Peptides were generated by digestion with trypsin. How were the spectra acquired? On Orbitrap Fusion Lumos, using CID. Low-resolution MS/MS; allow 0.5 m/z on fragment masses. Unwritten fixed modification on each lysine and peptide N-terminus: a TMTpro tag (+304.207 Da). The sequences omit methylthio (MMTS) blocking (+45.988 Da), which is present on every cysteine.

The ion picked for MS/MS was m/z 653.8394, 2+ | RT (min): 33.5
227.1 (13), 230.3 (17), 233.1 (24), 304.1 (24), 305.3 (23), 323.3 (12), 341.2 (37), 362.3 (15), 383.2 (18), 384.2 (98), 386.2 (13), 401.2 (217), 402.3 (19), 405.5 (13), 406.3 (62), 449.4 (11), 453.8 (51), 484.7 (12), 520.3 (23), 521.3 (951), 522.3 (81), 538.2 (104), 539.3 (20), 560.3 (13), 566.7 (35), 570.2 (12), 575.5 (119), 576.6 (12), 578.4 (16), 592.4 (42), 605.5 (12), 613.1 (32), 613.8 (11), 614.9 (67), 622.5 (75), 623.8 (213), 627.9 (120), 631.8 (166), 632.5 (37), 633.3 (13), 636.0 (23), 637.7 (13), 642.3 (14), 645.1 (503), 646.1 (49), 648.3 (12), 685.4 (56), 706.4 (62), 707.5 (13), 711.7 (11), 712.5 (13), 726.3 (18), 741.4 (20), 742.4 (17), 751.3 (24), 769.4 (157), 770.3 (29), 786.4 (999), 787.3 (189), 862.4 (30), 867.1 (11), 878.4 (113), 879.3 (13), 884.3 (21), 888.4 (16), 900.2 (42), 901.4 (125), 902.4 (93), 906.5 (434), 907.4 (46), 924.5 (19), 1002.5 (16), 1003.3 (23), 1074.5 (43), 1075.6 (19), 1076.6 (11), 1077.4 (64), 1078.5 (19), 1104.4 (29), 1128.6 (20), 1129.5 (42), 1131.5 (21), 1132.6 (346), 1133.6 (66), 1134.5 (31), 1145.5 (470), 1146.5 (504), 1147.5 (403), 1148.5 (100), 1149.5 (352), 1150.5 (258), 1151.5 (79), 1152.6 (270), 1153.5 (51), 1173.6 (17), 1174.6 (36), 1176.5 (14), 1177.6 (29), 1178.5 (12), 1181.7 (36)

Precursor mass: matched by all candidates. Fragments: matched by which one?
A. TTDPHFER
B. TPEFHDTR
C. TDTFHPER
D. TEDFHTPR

Answer: C (TDTFHPER). How many b and y ions match? 8 for A, 6 for B, 15 for C and 4 for D.

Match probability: 99%
Peak annotations:
304.1	y2 +ER
401.2	y3 +P
538.2	y4 +H
685.4	y5 +F
786.4	y6 +T
901.4	y7 +D
406.3	b1 +T
521.3	b2 +D
622.5	b3 +T
769.4	b4 +F
906.5	b5 +H
1132.6	b7 +PE
384.2	y3-17
520.3	y4-18
884.3	y7-17
751.3	b4-18
741.4	a4
878.4	a5
645.1	p-18^2+
402.3	y3 isotope
522.3	b2 isotope
539.3	y4 isotope
770.3	b4 isotope
787.3	y6 isotope
907.4	b5 isotope
1133.6	b7 isotope